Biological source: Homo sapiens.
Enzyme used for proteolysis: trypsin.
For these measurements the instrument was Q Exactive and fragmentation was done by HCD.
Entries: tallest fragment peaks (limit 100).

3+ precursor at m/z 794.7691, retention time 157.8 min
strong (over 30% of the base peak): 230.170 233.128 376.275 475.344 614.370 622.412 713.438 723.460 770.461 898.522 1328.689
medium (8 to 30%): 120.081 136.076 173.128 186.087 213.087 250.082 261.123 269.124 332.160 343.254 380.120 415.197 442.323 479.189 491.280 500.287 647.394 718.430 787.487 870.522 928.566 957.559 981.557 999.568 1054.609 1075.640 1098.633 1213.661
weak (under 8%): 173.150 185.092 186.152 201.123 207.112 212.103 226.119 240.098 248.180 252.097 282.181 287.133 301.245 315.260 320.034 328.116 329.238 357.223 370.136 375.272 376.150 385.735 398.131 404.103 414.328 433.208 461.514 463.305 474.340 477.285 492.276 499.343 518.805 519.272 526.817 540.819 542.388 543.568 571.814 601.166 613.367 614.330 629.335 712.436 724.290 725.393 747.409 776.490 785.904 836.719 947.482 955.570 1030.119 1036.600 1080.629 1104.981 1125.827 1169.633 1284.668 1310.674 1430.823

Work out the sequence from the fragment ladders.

Precursor neutral mass is 2381.285 Da (m/z 794.7691, charge state 3+).

y ladder as read from the C-terminus, with water plus a proton (19.018) as the base:
y1 376.275: +357.257 = K(+229.16)
y2 475.344: +99.069 = V
y3 622.412: +147.068 = F
y4 723.460: +101.048 = T
y6 957.559: +234.099 = a gap, perhaps A + Y, or F + S, or H + P
y7 1054.609: +97.050 = P
y8 1169.633: +115.024 = D
y9 1284.668: +115.035 = D
Step from the final y ion to the whole peptide (MH+): 1097.62 = an open gap

Reading the b ions from the N-terminus, with a proton (1.007) as the start:
b1 343.254: +342.247 = L/I with the terminal +229.16
b2 442.323: +99.069 = V
b3 499.343: +57.020 = G
b4 614.370: +115.027 = D
b5 713.438: +99.068 = V
b6 770.461: +57.023 = G
b7 898.522: +128.061 = Q
b8 999.568: +101.046 = T
b9 1098.633: +99.065 = V
b10 1213.661: +115.028 = D
b11 1328.689: +115.028 = D

What the steps support is (+229.16)-LVGDVGQTVDDP<gap 234.099>TFVK(+229.16); they leave the rest open. Each L may be isoleucine.

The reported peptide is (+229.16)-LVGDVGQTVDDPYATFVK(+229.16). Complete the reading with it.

The gap of 234.099 is YA, calculated 234.100.
Whole peptide: calculated 2381.288 Da, measured 2381.285.

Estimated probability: 0.99
Peak identities: 376.275 -> y(1); 475.344 -> y(2); 622.412 -> y(3); 723.460 -> y(4); 957.559 -> y(6); 1054.609 -> y(7); 1169.633 -> y(8); 1284.668 -> y(9); 343.254 -> b(1); 442.323 -> b(2); 499.343 -> b(3); 614.370 -> b(4); 713.438 -> b(5); 770.461 -> b(6); 898.522 -> b(7); 999.568 -> b(8); 1098.633 -> b(9); 1213.661 -> b(10); 1328.689 -> b(11); 776.490 -> y(5)-H2O; 1036.600 -> y(7)-H2O; 518.805 -> y(7)-H2O 2+; 981.557 -> b(8)-H2O; 1080.629 -> b(9)-H2O; 1310.674 -> b(11)-H2O; 315.260 -> a(1); 414.328 -> a(2); 870.522 -> a(7); 173.128 -> int TV-CO; 185.092 -> int DP-CO; 186.087 -> int GQ; 201.123 -> int TV; 213.087 -> int DP; 233.128 -> int PY-CO; 261.123 -> int PY; 269.124 -> int GQT-H2O; 287.133 -> int GQT; 328.116 -> int DDP; 332.160 -> int PYA; 376.150 -> int DPY; 433.208 -> int PYAT; 120.081 -> immonium F; 136.076 -> immonium Y; 230.170 -> whole tag